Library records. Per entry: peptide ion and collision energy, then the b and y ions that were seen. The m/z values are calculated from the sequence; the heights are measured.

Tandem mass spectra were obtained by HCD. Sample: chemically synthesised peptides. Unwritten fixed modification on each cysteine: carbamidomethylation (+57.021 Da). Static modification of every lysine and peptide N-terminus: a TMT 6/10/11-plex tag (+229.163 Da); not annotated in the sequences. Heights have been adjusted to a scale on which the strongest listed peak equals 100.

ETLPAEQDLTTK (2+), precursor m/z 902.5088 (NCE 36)
359.2128,40 <b1+>;
376.2757,33 <y1+>;
460.2605,88 <b2+>;
477.3234,31 <y2+>;
573.3445,92 <b3+>;
578.3711,29 <y3+>;
616.3402,10 <y9++>;
670.3973,6 <b4+>;
672.8823,1 <y10++>;
691.4551,47 <y4+>;
741.4344,14 <b5+>;
806.4821,16 <y5+>;
870.4770,19 <b6+>;
934.5406,18 <y6+>;
998.5356,6 <b7+>;
1063.5833,13 <y7+>;
1113.5625,32 <b8+>;
1134.6204,8 <y8+>;
1226.6466,8 <b9+>;
1231.6731,100 <y9+>;
1327.6943,5 <b10+>;
1344.7572,10 <y10+>;
1428.7419,3 <b11+>;
1445.8049,12 <y11+>

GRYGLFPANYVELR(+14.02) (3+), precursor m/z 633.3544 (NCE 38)
189.1346,64 <y1+>;
222.1500,10 <b2++>;
287.1917,1 <b1+>;
302.2187,100 <y2+>;
303.6817,1 <b3++>;
332.1924,8 <b4++>;
388.7345,14 <b5++>;
431.2613,13 <y3+>;
443.2928,2 <b2+>;
462.2687,26 <b6++>;
488.2665,12 <y8++>;
510.7950,16 <b7++>;
530.3297,20 <y4+>;
546.3136,17 <b8++>;
561.8007,2 <y9++>;
603.3351,59 <b9++>;
618.3428,2 <y10++>;
663.3776,5 <b4+>;
684.8668,31 <b10++>;
693.3930,15 <y5+>;
734.4009,13 <b11++>;
776.4617,10 <b5+>;
798.9222,21 <b12++>;
807.4359,22 <y6+>;
855.4643,2 <b13++>;
878.4730,21 <y7+>;
923.5300,9 <b6+>;
975.5258,35 <y8+>;
1091.6199,1 <b8+>;
1122.5942,3 <y9+>;
1205.6628,4 <b9+>;
1292.6997,1 <y11+>

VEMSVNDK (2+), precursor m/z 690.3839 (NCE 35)
329.2386,48 <b1+>;
376.2757,100 <y1+>;
458.2812,61 <b2+>;
491.3027,15 <y2+>;
589.3217,33 <b3+>;
605.3456,29 <y3+>;
676.3537,44 <b4+>;
704.4140,12 <y4+>;
775.4221,14 <b5+>;
791.4460,15 <y5+>;
889.4651,14 <b6+>;
922.4865,16 <y6+>;
1004.4920,31 <b7+>;
1051.5292,20 <y7+>

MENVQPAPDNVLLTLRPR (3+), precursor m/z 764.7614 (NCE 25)
541.3456,100 <y9++>;
731.4304,50 <y13++>;
831.4232,100 <b5+>;
999.5131,50 <b7+>

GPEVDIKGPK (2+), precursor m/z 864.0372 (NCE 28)
287.1917,16 <b1+>;
376.2757,19 <y1+>;
473.3285,23 <y2+>;
500.8496,48 <y5++>;
513.2870,35 <b3+>;
530.3500,50 <y3+>;
599.3658,12 <b7++>;
607.8973,12 <y7++>;
612.3555,20 <b4+>;
720.9449,49 <y9++>;
727.3824,100 <b5+>;
840.4664,18 <b6+>;
887.6078,32 <y4+>;
1000.6919,82 <y5+>;
1115.7189,18 <y6+>;
1197.7244,19 <b7+>;
1254.7458,10 <b8+>

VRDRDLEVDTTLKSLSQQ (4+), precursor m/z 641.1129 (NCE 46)
147.0764,100 <y1+>;
275.1350,6 <y2+>;
291.1698,16 <b5+++>;
300.6870,10 <b3++>;
328.8644,1 <b6+++>;
329.2386,8 <b1+>;
362.1670,5 <y3+>;
371.8786,17 <b7+++>;
378.7375,19 <b4++>;
404.9015,4 <b8+++>;
436.2510,32 <b5++>;
443.2438,44 <b9+++>;
476.9263,4 <b10+++>;
485.3397,8 <b2+>;
492.7930,6 <b6++>;
548.3036,8 <b12+++>;
557.3143,34 <b7++>;
600.3667,23 <b3+>;
606.8485,12 <b8++>;
664.3620,75 <b9++>;
667.3895,18 <b13+++>;
675.3773,3 <y10++>;
696.4002,9 <b14+++>;
714.8859,5 <b10++>;
734.0949,3 <b15+++>;
765.4097,6 <b11++>;
821.9517,6 <b12++>;
871.4948,4 <b5+>;
919.5410,3 <y6+>;
1327.7168,3 <b9+>

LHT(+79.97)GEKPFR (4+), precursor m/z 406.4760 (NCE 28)
175.1190,26 <y1+>;
210.1237,5 <y3++>;
240.6602,48 <b2++>;
322.1874,2 <y2+>;
331.1672,7 <b3++>;
343.2543,57 <b1+>;
388.7527,40 <y4++>;
402.2212,13 <b6+++>;
419.2401,31 <y3+>;
424.1992,4 <b5++>;
427.5499,2 <y8+++>;
453.2740,30 <y5++>;
480.3132,35 <b2+>;
481.7847,100 <y6++>

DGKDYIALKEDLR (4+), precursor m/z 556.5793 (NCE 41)
175.1190,24 <y1+>;
288.2030,100 <y2+>;
345.1971,32 <b1+>;
380.2419,1 <b3++>;
403.2299,2 <y3+>;
437.7554,16 <b4++>;
519.2870,5 <b5++>;
564.6815,2 <b9+++>;
575.8290,3 <b6++>;
607.6957,1 <b10+++>;
608.0328,2 <y11+++>;
611.3476,3 <b7++>;
627.0400,6 <y12+++>;
646.0380,23 <b11+++>;
667.8896,1 <b8++>;
675.4031,3 <y9++>;
683.7327,2 <b12+++>

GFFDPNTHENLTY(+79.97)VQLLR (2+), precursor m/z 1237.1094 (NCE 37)
175.1190,20 <y1+>;
287.1917,12 <b1+>;
288.2030,3 <y2+>;
434.2601,17 <b2+>;
529.3456,4 <y4+>;
581.3285,9 <b3+>;
628.4141,3 <y5+>;
637.8038,3 <b9++>;
694.8253,4 <b10++>;
696.3555,100 <b4+>;
751.3673,4 <b11++>;
907.4511,5 <b6+>;
923.4059,2 <b13++>;
972.4914,4 <y7+>;
1008.4988,4 <b7+>;
1085.5754,3 <y8+>;
1145.5577,3 <b8+>;
1199.6184,5 <y9+>;
1328.6610,3 <y10+>;
1388.6432,3 <b10+>;
1465.7198,2 <y11+>;
1777.8633,6 <y14+>

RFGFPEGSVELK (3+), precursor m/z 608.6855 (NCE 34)
193.6393,5 <b1++>;
245.1835,2 <y2++>;
267.1735,1 <b2++>;
295.6842,7 <b3++>;
359.2390,3 <y4++>;
369.2184,15 <b4++>;
376.2757,82 <y1+>;
386.2713,7 <b1+>;
417.7448,13 <b5++>;
482.2661,54 <b6++>;
489.3598,82 <y2+>;
510.7769,24 <b7++>;
544.3135,12 <y8++>;
554.2928,72 <b8++>;
603.8271,36 <b9++>;
618.4024,100 <y3+>;
646.3584,2 <y10++>;
668.3484,67 <b10++>;
717.4708,22 <y4+>;
724.8904,12 <b11++>;
737.4296,15 <b4+>;
804.5028,10 <y5+>;
861.5243,30 <y6+>;
963.5250,8 <b6+>;
990.5669,7 <y7+>;
1020.5464,5 <b7+>;
1087.6196,7 <y8+>;
1107.5785,10 <b8+>;
1206.6469,3 <b9+>;
1335.6895,4 <b10+>

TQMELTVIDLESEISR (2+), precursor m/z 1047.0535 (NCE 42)
175.1190,54 <y1+>;
262.1510,17 <y2+>;
331.2179,60 <b1+>;
375.2350,31 <y3+>;
459.2765,65 <b2+>;
504.2776,6 <y4+>;
590.3170,34 <b3+>;
591.3097,52 <y5+>;
719.3596,74 <b4+>;
720.3522,35 <y6+>;
832.4436,28 <b5+>;
833.4363,100 <y7+>;
933.4913,34 <b6+>;
948.4633,10 <y8+>;
1032.5597,10 <b7+>;
1061.5474,5 <y9+>;
1160.6157,4 <y10+>;
1260.6707,8 <b9+>;
1261.6635,17 <y11+>;
1374.7474,7 <y12+>

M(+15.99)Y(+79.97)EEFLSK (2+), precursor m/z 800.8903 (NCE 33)
376.2757,77 <y1+>;
377.2056,24 <b1+>;
463.3078,100 <y2+>;
576.3918,49 <y3+>;
620.2353,9 <b2+>;
723.4603,52 <y4+>;
749.2778,11 <b3+>;
852.5028,30 <y5+>;
878.3204,19 <b4+>;
981.5454,19 <y6+>;
1025.3889,13 <b5+>;
1138.4729,16 <b6+>;
1224.5751,27 <y7+>

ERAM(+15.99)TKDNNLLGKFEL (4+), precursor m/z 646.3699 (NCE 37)
132.1019,9 <y1+>;
258.1606,9 <b2++>;
261.1445,2 <y2+>;
293.6791,4 <b3++>;
359.2128,9 <b1+>;
367.1968,2 <b4++>;
397.9022,4 <b6+++>;
408.2129,4 <y3+>;
436.2445,100 <b7+++>;
468.2918,5 <y6++>;
474.2588,7 <b8+++>;
512.2731,64 <b9+++>;
515.3139,11 <b2+>;
549.9678,66 <b10+++>;
586.3510,4 <b3+>;
587.6625,43 <b11+++>;
596.3496,2 <b6++>;
606.6697,5 <b12+++>;
653.8631,7 <b7++>;
710.8846,2 <b8++>;
725.7556,5 <b13+++>;
765.4708,12 <y4+>;
767.9061,14 <b9++>;
822.4922,96 <y5+>;
875.0192,9 <y11++>;
925.5430,2 <y12++>;
935.5764,39 <y6+>;
1048.6604,5 <y7+>;
1276.7462,11 <y9+>

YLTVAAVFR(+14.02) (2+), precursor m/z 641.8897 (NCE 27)
189.1346,100 <y1+>;
336.2030,9 <y2+>;
389.2345,22 <y7++>;
393.2336,86 <b1+>;
506.3176,65 <b2+>;
577.3456,30 <y5+>;
607.3653,29 <b3+>;
676.4141,27 <y6+>;
706.4337,25 <b4+>;
777.4708,68 <b5+>;
848.5079,39 <b6+>;
890.5458,60 <y8+>;
947.5764,46 <b7+>;
1094.6448,48 <b8+>